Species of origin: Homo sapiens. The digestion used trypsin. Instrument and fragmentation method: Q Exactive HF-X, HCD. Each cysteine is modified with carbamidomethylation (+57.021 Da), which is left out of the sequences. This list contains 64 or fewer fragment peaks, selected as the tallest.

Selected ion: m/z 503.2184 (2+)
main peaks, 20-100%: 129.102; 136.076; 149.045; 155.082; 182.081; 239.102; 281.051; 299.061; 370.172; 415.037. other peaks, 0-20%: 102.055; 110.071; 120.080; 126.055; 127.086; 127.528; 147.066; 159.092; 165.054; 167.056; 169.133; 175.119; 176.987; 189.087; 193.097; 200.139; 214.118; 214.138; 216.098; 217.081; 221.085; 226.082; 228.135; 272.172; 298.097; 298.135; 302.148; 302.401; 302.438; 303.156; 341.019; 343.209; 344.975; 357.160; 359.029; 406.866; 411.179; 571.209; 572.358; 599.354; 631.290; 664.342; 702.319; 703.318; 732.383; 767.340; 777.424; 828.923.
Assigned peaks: 182.08 [y1 +Y]; 239.10 [y2 +G]; 411.18 [b3 +LCH]; 571.21 [b4 +C]; 767.34 [b6 +PV]; 110.07 [imm. H]; 136.08 [imm. Y]
First choice: LCHCPVGY, weak
Measured neutral mass: 1004.422 Da